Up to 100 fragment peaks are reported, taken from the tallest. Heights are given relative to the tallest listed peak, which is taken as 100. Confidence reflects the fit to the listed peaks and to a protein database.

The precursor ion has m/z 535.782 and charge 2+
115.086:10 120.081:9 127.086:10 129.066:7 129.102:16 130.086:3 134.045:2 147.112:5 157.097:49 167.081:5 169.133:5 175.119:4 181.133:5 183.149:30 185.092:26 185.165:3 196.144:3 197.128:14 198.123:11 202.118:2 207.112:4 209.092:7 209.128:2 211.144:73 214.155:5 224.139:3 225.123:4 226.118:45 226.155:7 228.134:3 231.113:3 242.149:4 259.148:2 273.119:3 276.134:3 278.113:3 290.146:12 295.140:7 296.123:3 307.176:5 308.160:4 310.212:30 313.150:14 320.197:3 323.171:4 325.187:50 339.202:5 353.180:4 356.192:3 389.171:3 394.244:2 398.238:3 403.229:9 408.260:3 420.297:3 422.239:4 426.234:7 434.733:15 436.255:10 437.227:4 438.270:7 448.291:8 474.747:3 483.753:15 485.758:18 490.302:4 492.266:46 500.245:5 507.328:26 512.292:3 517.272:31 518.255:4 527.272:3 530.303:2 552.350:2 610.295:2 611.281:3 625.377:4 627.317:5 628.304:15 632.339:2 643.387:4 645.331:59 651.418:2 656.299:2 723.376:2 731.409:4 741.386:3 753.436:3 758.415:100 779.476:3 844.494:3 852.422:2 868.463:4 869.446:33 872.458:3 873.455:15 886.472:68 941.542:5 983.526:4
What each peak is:
758.42	y6
886.47	y7
645.33	y5
157.10	a2
492.27	y8^2
226.12	internal PQ
869.45	y7-NH3
517.27	y4
185.09	b2
434.73	y7-H2O^2
628.30	y5-NH3
483.75	y8-NH3^2
313.15	b3
290.15	y2
198.12	internal PQ-CO
403.23	y3
426.23	b4
295.14	b3-H2O
339.20	internal PQL
214.16	internal QL-CO
500.25	y4-NH3
167.08	b2-H2O
627.32	y5-H2O
323.17	y5^2
242.15	internal QL
983.53	y8
868.46	y7-H2O
527.27	precursor-NH3^2
356.19	internal LQN
512.29	internal QNLR
398.24	a4
273.12	y2-NH3
228.13	internal NL
741.39	y6-NH3
296.12	b3-NH3
134.05	y1
First choice: SPQLQNLRD, 99%
PTMs: none | Molecular formula: C44H75N15O16 | Explained intensity: 56% | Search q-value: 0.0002 | Order not fixed by the main ion series: none

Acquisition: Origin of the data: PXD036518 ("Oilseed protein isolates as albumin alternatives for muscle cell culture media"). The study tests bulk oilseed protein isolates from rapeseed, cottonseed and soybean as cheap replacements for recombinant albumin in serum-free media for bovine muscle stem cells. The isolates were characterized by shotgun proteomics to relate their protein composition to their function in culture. Experimental condition: organism: Glycine max; material: soybean protein isolate; extract: alkaline extraction, acid precipitation, soluble at pH 7.2, ultrafiltration 3 kDa. The digestion used trypsin. Spectra from Orbitrap Exploris 480, fragmentation method HCD.